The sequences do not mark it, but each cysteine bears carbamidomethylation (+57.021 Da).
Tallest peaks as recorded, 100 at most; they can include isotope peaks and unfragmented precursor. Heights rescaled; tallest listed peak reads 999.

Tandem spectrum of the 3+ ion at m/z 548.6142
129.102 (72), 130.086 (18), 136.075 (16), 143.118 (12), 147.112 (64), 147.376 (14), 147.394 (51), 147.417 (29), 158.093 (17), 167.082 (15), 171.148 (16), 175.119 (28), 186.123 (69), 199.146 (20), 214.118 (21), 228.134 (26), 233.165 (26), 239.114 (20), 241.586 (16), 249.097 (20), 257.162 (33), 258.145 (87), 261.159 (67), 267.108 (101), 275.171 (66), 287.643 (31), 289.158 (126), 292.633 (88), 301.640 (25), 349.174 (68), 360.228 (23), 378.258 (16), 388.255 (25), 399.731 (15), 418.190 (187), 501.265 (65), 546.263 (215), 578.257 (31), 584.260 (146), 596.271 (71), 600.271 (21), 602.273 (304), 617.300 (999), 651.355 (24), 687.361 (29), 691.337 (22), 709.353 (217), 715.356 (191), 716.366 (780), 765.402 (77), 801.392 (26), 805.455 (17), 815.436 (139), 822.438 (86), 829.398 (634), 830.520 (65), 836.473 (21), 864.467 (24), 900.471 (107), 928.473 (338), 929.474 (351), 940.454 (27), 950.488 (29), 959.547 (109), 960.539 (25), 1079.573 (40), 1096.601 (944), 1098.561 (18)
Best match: RM[Oxidation]NPSINVVAQENR (0.99)
Elemental formula: C66H114N24O23S | Precursor error: -0.1 ppm | Share of listed intensity explained: 66% | Cleavages seen: 9 of 13 | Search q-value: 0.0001 | Measured neutral mass: 1642.821 Da
Identified fragments: 175.119 -> y1, 289.158 -> y2, 546.263 -> y4, 617.300 -> y5, 716.366 -> y6, 815.436 -> y7, 929.474 -> y8, 418.190 -> b3, 602.273 -> b5, 301.640 -> b5^2, 715.356 -> b6, 829.398 -> b7, 928.473 -> b8, 1098.561 -> b10, 158.093 -> y1-17, 600.271 -> y5-17, 584.260 -> b5-18, 292.633 -> b5-18^2, 651.355 -> b6-64, 349.174 -> b6-18^2, 765.402 -> b7-64, 864.467 -> b8-64, 687.361 -> a6, 900.471 -> a8, 171.148 -> int VV-28, 186.123 -> int NV-28, 199.146 -> int VV, 214.118 -> int NV, 228.134 -> int IN

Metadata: The study's record names Spodoptera frugiperda and Trichoplusia ni. The sample: strain: High Five; material: cells; extract: tryptic peptides, high pH reversed-phase prefractionated; method: MaxQuant Andromeda peak list, HCD FTMS. Protein cleavage by trypsin. The peak lists were processed by MaxQuant, which moves fragments of known charge to their 1+ m/z.